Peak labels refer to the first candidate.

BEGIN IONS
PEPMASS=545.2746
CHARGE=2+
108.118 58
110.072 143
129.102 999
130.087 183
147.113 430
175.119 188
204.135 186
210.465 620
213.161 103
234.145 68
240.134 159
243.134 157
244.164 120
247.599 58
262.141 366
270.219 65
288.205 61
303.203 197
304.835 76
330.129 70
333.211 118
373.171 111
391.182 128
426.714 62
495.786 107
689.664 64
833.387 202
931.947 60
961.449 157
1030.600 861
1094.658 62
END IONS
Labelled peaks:
  129.102 y1-H2O
  130.087 y1-NH3
  147.113 y1
  240.134 b2-NH3
  262.141 y2
  330.129 int(DDV)
  373.171 y3-H2O
  391.182 y3
  833.387 y7
  961.449 y8
Assignment: KQDDVIEDK (prob. 0.99)
Chemical formula: C45H76N12O19 | Precursor mass error: -0.3 ppm | Matched intensity: 45% | Bond coverage: 5 of 8 | Source protein: PtsGHI operon antiterminator (glcT, O31691) | Organism: Bacillus subtilis | Precursor neutral mass: 1088.535 Da | Order not fixed by the main ion series: D3-I6

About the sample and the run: Sampled organism(s): Bacillus subtilis subsp. subtilis str. 168. Recorded for this sample: strain: 168. The protease used was trypsin. Instrument of acquisition: Q Exactive.